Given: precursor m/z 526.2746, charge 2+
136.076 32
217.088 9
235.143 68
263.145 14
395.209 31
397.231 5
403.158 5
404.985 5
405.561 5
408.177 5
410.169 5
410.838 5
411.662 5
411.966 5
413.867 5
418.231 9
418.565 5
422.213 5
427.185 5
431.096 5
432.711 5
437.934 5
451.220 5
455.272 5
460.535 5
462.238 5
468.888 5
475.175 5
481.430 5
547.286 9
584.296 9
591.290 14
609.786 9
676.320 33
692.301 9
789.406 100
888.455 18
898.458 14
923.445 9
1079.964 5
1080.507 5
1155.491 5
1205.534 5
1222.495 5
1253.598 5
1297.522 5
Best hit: VYLENGQTK 0.90
PTMs: none | Calculated monoisotopic mass: 1050.5346 Da | Error: +0.1 ppm | Bond coverage: 3 of 8 | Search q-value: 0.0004 | Precursor neutral mass: 1050.535 Da
Fragment ions:
789.406 y7+
235.143 a2+
676.320 b6+
136.076 Imm-Y
395.209 y7++
547.286 y5+

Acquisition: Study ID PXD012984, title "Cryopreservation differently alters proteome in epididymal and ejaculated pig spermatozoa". Sample origin: Sus scrofa domesticus. Experimental condition: material: spermatozoa. The digest was prepared with trypsin. Which instrument? TripleTOF 5600.